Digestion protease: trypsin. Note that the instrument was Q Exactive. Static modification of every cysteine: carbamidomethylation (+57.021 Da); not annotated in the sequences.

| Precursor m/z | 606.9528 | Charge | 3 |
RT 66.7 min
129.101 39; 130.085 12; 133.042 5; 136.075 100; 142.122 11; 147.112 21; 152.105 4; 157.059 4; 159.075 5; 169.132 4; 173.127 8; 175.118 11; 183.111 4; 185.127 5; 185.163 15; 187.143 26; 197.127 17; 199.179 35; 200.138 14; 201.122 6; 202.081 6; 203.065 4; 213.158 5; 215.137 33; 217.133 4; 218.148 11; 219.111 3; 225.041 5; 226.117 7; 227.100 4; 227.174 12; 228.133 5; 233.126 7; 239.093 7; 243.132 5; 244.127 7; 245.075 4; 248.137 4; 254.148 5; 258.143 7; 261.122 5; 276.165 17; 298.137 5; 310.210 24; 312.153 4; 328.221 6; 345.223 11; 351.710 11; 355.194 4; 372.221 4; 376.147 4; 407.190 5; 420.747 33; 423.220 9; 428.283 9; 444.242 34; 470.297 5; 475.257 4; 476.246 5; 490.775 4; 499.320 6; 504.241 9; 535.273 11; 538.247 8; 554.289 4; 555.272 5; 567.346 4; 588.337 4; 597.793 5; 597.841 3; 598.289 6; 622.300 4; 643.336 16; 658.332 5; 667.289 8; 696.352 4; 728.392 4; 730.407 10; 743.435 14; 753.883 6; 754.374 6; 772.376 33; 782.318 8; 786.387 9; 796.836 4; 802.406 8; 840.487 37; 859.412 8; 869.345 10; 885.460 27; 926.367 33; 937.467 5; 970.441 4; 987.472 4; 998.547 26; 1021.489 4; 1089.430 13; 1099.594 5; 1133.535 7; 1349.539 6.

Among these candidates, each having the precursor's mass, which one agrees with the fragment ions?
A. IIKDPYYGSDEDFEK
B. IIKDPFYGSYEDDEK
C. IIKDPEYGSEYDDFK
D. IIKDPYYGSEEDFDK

Answer: A, IIKDPYYGSDEDFEK.

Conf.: 99%
Marked peaks: 147.11 y1, 423.22 y3, 538.25 y4, 667.29 y5, 782.32 y6, 869.35 y7, 926.37 y8, 1089.43 y9, 1349.54 y11, 796.84 y13^2, 227.17 b2, 470.30 b4, 567.35 b5, 730.41 b6, 129.10 y1-H2O, 130.09 y1-NH3, 258.14 y2-H2O, 169.13 b3-H2O^2, 199.18 a2, 376.15 int DPY, 504.24 int KDPY, 136.08 Y immonium
Likely also present: LTLLEAQPEAK (2+, m/z 606.85): 215.14 b2, 218.15 y2, 328.22 b3, 444.24 y4, 643.34 y6, 772.38 y7, 885.46 y8, 998.55 y9, 1099.59 y10